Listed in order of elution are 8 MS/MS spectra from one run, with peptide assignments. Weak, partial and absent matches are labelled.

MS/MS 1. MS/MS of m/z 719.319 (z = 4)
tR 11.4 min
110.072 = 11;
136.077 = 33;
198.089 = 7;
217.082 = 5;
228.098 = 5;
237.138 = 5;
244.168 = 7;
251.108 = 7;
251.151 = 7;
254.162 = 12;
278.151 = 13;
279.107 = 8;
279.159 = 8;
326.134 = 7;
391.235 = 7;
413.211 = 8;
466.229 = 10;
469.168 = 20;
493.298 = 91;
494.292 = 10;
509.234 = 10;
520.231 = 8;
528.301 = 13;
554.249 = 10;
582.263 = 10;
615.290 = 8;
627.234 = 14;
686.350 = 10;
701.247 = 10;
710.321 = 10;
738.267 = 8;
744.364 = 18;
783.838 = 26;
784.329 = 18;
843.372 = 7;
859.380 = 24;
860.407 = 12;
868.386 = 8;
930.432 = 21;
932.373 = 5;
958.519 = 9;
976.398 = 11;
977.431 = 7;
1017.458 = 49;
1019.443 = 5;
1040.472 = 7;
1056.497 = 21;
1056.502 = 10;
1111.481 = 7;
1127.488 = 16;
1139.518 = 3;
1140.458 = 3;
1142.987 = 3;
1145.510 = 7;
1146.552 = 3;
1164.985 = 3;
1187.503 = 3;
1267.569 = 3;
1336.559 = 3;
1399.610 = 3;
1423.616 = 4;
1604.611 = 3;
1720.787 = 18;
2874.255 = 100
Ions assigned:
- 278.151: y2
- 391.235: y3
- 528.301: y4
- 744.364: y6
- 930.432: y8
- 1017.458: y9
- 509.234: y9^2+
- 1145.510: y10
- 1423.616: y12
- 1720.787: y15
- 254.162: b2
- 783.838: b13^2+
- 237.138: b2-NH3
- 493.298: b4-H3PO4
- 1056.497: b9-H3PO4
- 1164.985: b20-H2O^2+
- 2874.255: precursor
- 217.082: SE internal
- 251.151: HL internal
- 469.168: DSEH internal
- 110.072: imm H
- 136.077: imm Y
Likeliest peptide: RPRT(ph)PPSTT(ph)PTVDYQSADSEHLMK
Match confidence: possible, 50%
Not ruled out: RPRT(ph)PPS(ph)TTPTVDYQSADSEHLMK [unlikely, 20%]; RPRT(ph)PPST(ph)TPTVDYQSADSEHLMK [unlikely, 20%]
The peaks do not settle the modification site.
Observed mass: 2873.247 Da

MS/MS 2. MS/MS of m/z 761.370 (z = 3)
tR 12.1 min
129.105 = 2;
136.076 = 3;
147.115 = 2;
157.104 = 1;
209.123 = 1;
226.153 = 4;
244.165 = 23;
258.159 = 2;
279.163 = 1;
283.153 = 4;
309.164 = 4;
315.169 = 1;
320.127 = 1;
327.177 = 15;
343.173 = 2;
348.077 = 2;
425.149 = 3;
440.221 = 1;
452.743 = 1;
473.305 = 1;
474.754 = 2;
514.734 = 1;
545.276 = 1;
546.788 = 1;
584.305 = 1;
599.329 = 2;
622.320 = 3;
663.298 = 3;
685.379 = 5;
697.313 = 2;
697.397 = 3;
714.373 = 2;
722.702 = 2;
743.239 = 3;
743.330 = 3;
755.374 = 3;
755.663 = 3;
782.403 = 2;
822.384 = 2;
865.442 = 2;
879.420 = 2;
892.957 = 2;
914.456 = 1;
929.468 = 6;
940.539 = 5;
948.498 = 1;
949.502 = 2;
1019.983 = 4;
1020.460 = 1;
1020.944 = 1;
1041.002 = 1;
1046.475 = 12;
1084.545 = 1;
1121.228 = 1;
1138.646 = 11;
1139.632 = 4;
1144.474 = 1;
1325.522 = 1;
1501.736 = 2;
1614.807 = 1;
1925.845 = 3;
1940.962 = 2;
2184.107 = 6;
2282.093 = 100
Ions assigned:
- 147.115: y1
- 244.165: y2
- 940.539: y10
- 1138.646: y12
- 929.468: y18^2+
- 258.159: b2
- 425.149: b3
- 1144.474: b9
- 1925.845: b18
- 1019.983: b19^2+
- 226.153: y2-H2O
- 327.177: b3-H3PO4
- 1046.475: b9-H3PO4
- 1325.522: b11-NH3
- 822.384: b16-H3PO4^2+
- 914.456: b18-H3PO4^2+
- 1940.962: b19-H3PO4
- 755.374: precursor-H2O^3+
- 2282.093: precursor
- 315.169: GSGL internal
Likeliest peptide: RTS(ph)PPRSTT(ph)PTPTGSGLAIPK
Match confidence: possible, 60%
Not ruled out: RTS(ph)PPRS(ph)TTPTPTGSGLAIPK [unlikely, 15%]; RTS(ph)PPRST(ph)TPTPTGSGLAIPK [unlikely, 10%]
The peaks do not settle the modification site.
Observed mass: 2281.088 Da

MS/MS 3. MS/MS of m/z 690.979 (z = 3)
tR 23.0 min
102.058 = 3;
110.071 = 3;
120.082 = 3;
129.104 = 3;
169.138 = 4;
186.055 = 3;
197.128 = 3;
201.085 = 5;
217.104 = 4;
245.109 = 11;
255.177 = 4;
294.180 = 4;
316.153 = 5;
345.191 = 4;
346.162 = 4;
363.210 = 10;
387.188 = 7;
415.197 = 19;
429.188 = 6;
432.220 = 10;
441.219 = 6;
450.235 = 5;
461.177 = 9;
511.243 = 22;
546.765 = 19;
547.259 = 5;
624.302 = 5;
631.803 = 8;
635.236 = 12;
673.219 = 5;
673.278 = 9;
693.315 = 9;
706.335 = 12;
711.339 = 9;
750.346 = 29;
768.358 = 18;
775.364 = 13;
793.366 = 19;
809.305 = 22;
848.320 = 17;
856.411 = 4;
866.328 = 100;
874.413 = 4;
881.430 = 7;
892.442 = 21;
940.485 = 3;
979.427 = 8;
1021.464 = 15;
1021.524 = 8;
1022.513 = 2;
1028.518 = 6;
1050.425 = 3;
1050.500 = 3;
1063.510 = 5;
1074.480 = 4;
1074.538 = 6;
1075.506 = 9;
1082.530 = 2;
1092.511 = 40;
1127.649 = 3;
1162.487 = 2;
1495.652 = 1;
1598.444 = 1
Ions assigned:
- 294.180: y2
- 461.177: y3
- 635.236: y5
- 809.305: y7
- 866.328: y8
- 979.427: y9
- 706.335: b6
- 793.366: b7
- 892.442: b8
- 1021.464: b9
- 511.243: b9^2+
- 1092.511: b10
- 546.765: b10^2+
- 631.803: b12^2+
- 129.104: y1-H2O
- 450.235: y4-H3PO4
- 624.302: y6-H3PO4
- 711.339: y7-H3PO4
- 768.358: y8-H3PO4
- 848.320: y8-H2O
- 881.430: y9-H3PO4
- 441.219: y9-H3PO4^2+
- 1162.487: y11-NH3
- 775.364: b7-H2O
- 874.413: b8-H2O
- 1028.518: b10-CH4SO
- 1075.506: b10-NH3
- 197.128: PV internal
- 201.085: EA internal
- 387.188: SVEA internal
- 110.071: imm H
- 120.082: imm F
Likeliest peptide: QHPM(ox)PVSVEAIGSSSSS(ph)FK
Match confidence: likely, 80%
Not ruled out: QHPM(ox)PVSVEAIGSSSS(ph)SFK [unlikely, 15%]
The peaks do not settle the modification site.
Observed mass: 2069.915 Da

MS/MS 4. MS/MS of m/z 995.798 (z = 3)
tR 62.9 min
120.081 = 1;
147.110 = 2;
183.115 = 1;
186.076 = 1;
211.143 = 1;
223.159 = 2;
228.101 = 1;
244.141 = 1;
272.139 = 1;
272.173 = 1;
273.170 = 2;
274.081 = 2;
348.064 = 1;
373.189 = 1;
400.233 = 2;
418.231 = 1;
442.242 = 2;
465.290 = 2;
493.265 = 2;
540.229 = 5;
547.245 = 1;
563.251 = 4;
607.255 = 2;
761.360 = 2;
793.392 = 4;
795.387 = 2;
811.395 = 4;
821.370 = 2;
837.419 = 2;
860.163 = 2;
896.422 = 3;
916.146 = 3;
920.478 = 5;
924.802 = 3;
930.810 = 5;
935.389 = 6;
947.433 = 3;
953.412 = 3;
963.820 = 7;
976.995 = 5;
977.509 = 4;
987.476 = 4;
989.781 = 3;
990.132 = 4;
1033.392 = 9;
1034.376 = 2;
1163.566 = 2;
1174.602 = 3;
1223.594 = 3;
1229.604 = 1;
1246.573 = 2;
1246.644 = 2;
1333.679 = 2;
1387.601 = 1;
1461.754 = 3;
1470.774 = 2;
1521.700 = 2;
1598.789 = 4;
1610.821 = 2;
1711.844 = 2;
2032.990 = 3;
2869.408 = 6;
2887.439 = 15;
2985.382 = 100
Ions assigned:
- 540.229: y4
- 1033.392: y8
- 1387.601: y11
- 1246.644: b12
- 1333.679: b13
- 1461.754: b14
- 1598.789: b15
- 1711.844: b16
- 920.478: b17^2+
- 976.995: b18^2+
- 1223.594: b22^2+
- 244.141: y2-H3PO4
- 442.242: y4-H3PO4
- 935.389: y8-H3PO4
- 465.290: b5-H2O
- 1229.604: b12-NH3
- 1174.602: b22-H3PO4^2+
- 989.781: precursor-H2O^3+
- 990.132: precursor-NH3^3+
- 2985.382: precursor
Likeliest peptide: KGSPLPSSYTLDSQHIQIPT(ph)SQPTS(ph)R
Match confidence: possible, 45%
Not ruled out: KGSPLPSSYTLDSQHIQIPTS(ph)QPTS(ph)R [unlikely, 35%]
The peaks do not settle the modification site.
Observed mass: 2984.372 Da

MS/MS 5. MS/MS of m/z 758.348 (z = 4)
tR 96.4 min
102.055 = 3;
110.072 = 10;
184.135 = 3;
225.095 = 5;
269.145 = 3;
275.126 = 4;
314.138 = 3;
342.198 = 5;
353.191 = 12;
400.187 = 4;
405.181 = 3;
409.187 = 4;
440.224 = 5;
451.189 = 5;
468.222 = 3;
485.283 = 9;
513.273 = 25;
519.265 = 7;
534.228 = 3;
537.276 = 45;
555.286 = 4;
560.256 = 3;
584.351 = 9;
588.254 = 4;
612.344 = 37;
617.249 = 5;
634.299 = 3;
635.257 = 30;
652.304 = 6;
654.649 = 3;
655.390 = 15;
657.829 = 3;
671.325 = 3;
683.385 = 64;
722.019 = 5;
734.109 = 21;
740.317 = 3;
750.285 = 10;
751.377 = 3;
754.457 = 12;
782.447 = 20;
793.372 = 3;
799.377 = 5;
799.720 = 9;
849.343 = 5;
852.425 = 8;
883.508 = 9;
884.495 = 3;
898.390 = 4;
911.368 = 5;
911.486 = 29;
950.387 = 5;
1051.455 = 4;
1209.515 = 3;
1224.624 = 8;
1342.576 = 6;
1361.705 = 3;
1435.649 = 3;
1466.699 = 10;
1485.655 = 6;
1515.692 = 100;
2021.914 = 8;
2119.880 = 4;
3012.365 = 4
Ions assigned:
- 635.257: y5
- 750.285: y6
- 849.343: y7
- 950.387: y8
- 1051.455: y9
- 1209.515: y11
- 2119.880: y19
- 400.187: b4
- 513.273: b5
- 612.344: b6
- 683.385: b7
- 342.198: b7^2+
- 782.447: b8
- 911.486: b9
- 1224.624: b12
- 1361.705: b13
- 799.377: b23^3+
- 353.191: y3-H3PO4
- 440.224: y4-H3PO4
- 537.276: y5-H3PO4
- 617.249: y5-H2O
- 269.145: y5-H3PO4^2+
- 652.304: y6-H3PO4
- 751.377: y7-H3PO4
- 852.425: y8-H3PO4
- 2021.914: y19-H3PO4
- 485.283: a5
- 584.351: a6
- 655.390: a7
- 754.457: a8
- 1515.692: precursor^2+
- 275.126: HH internal
- 588.254: PTDHH internal
- 102.055: imm E
- 110.072: imm H
Likeliest peptide: RGEGLVAVEPTDHHHADGTTTVDPSHS(ph)K
Match confidence: probable, 85%
Not ruled out: RGEGLVAVEPTDHHHADGTTTVDPS(ph)HSK [unlikely, 15%]
The peaks do not settle the modification site.
Mods: phosphorylation on S27; Share of listed intensity explained: 78%; Observed mass: 3029.363 Da

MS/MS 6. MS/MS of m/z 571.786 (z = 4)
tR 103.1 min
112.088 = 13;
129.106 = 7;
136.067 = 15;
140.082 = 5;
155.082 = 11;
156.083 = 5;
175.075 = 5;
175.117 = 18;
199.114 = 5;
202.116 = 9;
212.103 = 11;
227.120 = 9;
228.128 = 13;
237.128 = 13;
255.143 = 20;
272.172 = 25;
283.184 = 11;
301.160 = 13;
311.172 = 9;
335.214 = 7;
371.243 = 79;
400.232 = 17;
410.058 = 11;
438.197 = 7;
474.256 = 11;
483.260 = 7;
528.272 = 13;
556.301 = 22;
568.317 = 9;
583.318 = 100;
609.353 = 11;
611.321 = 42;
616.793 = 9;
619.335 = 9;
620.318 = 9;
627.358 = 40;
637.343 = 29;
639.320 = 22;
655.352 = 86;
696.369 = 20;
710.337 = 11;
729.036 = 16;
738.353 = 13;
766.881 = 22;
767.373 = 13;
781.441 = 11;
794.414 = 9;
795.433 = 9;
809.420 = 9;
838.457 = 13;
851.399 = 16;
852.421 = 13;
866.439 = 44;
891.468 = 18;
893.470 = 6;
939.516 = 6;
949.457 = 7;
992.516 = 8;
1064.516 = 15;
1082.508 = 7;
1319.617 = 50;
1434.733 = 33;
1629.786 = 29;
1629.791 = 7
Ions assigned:
- 175.117: y1
- 272.172: y2
- 371.243: y3
- 583.318: y5
- 616.793: y10^2+
- 1319.617: y11
- 738.353: y13^2+
- 1629.786: y15
- 1064.516: y20^2+
- 729.036: y21^3+
- 400.232: b4
- 655.352: b7
- 809.420: b9
- 866.439: b10
- 483.260: b11^2+
- 851.399: b17^2+
- 255.143: y2-NH3
- 794.414: y7-H3PO4
- 891.468: y8-H3PO4
- 611.321: y11-H3PO4^2+
- 1434.733: y14-H3PO4
- 637.343: b7-H2O
- 474.256: b11-H2O^2+
- 627.358: a7
- 838.457: a10
- 155.082: PG internal
- 212.103: PGG internal
- 301.160: GSR internal
- 311.172: PGGV internal
- 112.088: imm R-NH3
Likeliest peptide: VGSRPGTPGGVSSRPQT(ph)PDVPR
Match confidence: probable, 95%
Mods: phosphorylation on T17; Share of listed intensity explained: 69%; Observed mass: 2283.115 Da

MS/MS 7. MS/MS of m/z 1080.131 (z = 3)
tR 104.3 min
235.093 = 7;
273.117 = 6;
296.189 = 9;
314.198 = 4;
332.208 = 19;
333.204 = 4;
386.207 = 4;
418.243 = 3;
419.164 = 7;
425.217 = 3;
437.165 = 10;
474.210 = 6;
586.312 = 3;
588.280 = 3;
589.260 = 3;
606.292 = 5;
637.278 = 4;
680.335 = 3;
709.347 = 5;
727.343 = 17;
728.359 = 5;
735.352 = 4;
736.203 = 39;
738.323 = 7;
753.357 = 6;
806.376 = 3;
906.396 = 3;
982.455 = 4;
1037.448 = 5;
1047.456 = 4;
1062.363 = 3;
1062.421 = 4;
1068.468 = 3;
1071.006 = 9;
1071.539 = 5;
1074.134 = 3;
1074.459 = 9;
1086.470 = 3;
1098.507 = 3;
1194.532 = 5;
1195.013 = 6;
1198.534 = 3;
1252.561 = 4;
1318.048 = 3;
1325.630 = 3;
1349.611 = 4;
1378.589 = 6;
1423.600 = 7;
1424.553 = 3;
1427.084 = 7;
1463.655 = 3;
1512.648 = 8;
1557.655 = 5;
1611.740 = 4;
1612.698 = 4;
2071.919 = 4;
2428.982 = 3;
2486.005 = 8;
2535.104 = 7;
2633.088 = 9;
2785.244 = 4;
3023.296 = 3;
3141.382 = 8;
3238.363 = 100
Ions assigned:
- 1098.507: y9
- 1423.600: y12
- 2428.982: y22
- 2486.005: y23
- 2633.088: y24
- 1427.084: y26^2+
- 3023.296: y28
- 273.117: b3
- 386.207: b4
- 606.292: b6
- 753.357: b7
- 1068.468: b11
- 1512.648: b15
- 1557.655: y14-H3PO4
- 1194.532: y23-H3PO4^2+
- 2535.104: y24-H3PO4
- 1349.611: y25-H3PO4^2+
- 425.217: b5-H2O
- 588.280: b6-H2O
- 589.260: b6-NH3
- 735.352: b7-H2O
- 1047.456: precursor-H3PO4^3+
- 1074.134: precursor-H2O^3+
- 1074.459: precursor-NH3^3+
- 3238.363: precursor
Likeliest peptide: SQGLGYFGGSNPFEAATMGS(ph)THEQDEEALK
Match confidence: possible, 45%
Not ruled out: SQGLGYFGGSNPFEAAT(ph)MGSTHEQDEEALK [unlikely, 25%]; SQGLGYFGGSNPFEAATMGST(ph)HEQDEEALK [unlikely, 20%]
The peaks do not settle the modification site.
Observed mass: 3237.371 Da

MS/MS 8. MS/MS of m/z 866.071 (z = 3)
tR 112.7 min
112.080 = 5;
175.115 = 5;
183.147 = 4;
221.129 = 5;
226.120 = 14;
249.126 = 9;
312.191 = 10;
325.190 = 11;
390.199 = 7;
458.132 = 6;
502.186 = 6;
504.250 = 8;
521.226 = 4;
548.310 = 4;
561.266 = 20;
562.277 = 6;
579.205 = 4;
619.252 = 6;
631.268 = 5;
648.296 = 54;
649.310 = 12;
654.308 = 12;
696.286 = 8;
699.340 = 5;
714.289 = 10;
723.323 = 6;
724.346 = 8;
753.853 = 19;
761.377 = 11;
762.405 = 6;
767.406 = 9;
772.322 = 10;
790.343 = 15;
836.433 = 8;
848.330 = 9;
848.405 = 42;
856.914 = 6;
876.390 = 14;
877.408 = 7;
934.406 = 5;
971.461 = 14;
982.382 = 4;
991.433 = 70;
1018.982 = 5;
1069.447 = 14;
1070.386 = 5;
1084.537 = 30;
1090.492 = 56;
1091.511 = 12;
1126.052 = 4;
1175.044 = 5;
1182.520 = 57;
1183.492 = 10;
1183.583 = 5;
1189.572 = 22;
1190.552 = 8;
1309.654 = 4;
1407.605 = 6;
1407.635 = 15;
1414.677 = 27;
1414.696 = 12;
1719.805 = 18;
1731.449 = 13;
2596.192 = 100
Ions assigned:
- 390.199: y3
- 504.250: y4
- 561.266: y5
- 648.296: y6
- 761.377: y7
- 876.390: y8
- 991.433: y9
- 1090.492: y10
- 1189.572: y11
- 1414.677: y13
- 249.126: b2
- 1069.447: b10
- 1182.520: b11
- 1407.635: b13
- 753.853: b14^2+
- 631.268: y6-NH3
- 699.340: y13-NH3^2+
- 971.461: b10-H3PO4
- 1084.537: b11-H3PO4
- 1309.654: b13-H3PO4
- 221.129: a2
- 2596.192: precursor
- 226.120: PQ internal
- 325.190: PQV internal
- 654.308: PQVVDD internal
Likeliest peptide: TFS(ph)TSSAHGILPQVVDDISGNNEK
Match confidence: unlikely, 35%
Not ruled out: TFSTS(ph)SAHGILPQVVDDISGNNEK [unlikely, 25%]; TFST(ph)SSAHGILPQVVDDISGNNEK [unlikely, 20%]; TFSTSS(ph)AHGILPQVVDDISGNNEK [unlikely, 10%]
The peaks do not settle the modification site.
Observed mass: 2595.191 Da

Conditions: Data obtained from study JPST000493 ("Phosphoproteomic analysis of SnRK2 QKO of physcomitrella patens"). Experimental condition: organism: Physcomitrella patens. The digestion used trypsin. Spectra were acquired on TripleTOF 5600.